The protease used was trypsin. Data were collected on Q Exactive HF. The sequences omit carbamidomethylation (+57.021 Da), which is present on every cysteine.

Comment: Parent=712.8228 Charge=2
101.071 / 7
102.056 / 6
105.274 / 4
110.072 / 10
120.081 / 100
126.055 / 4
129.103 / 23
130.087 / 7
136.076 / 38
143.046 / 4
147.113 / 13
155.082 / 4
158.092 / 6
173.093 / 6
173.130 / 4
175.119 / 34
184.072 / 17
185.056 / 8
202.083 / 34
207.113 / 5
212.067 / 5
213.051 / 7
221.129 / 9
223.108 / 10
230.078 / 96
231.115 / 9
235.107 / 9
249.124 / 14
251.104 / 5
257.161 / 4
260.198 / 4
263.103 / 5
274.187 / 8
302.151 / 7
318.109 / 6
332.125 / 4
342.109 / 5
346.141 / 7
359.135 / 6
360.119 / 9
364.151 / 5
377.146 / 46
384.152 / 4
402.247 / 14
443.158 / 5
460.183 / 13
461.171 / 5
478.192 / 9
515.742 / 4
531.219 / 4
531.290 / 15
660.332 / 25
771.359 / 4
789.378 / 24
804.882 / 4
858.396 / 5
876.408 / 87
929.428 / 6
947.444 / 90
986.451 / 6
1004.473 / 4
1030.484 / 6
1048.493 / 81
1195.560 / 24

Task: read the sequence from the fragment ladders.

The precursor sits at m/z 712.8228 with charge 2+, so the neutral mass is 1423.631 Da.

y-ion ladder, read starting at the C-terminus, from H2O plus a proton (19.018):
y1 175.119: +156.101 = R
y2 274.187: +99.068 = V
y3 402.247: +128.060 = Q
y4 531.290: +129.043 = E
y5 660.332: +129.042 = E
y6 789.378: +129.046 = E
y7 876.408: +87.030 = S
y8 947.444: +71.036 = A
y9 1048.493: +101.049 = T
y10 1195.560: +147.067 = F
Mass difference, last y ion to MH+: 229.08 = a gap that fits D + N (order open)

b ions: N-terminus first, starting mass one proton (1.007):
b2 230.078: +229.071 = a gap that fits D + N (order open)
b3 377.146: +147.068 = F
b4 478.192: +101.046 = T

So far the sequence reads [gap 229.071]FTASEEEQVR, with masses in place of the unread parts.

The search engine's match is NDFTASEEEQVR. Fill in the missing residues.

229.071 = ND (calculated 229.070)
Peptide mass: 1423.622 Da (calculated).

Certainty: 99%
Explained peaks: immonium Q (101.071), immonium E (102.056), immonium F (120.081), internal TA-H2O (155.082), y1-NH3 (158.092), internal TA (173.093), y1 (175.119), a2 (202.083), b2-H2O (212.067), b2-NH3 (213.051), internal FT-CO (221.129), b2 (230.078), internal FT-H2O (231.115), internal DF-CO (235.107), internal FT (249.124), y2-NH3 (257.161), internal DF (263.103), y2 (274.187), internal DFT-H2O (346.141), b3-H2O (359.135), b3-NH3 (360.119), internal DFT (364.151), b3 (377.146), y3 (402.247), b4-H2O (460.183), b4-NH3 (461.171), b4 (478.192), y9-H2O^2 (515.742), b5-H2O (531.219), y4 (531.290), y5 (660.332), y6-H2O (771.359), y6 (789.378), y7-H2O (858.396), y7 (876.408), y8-H2O (929.428), y8 (947.444), y9-H2O (1030.484), y9 (1048.493), y10 (1195.560)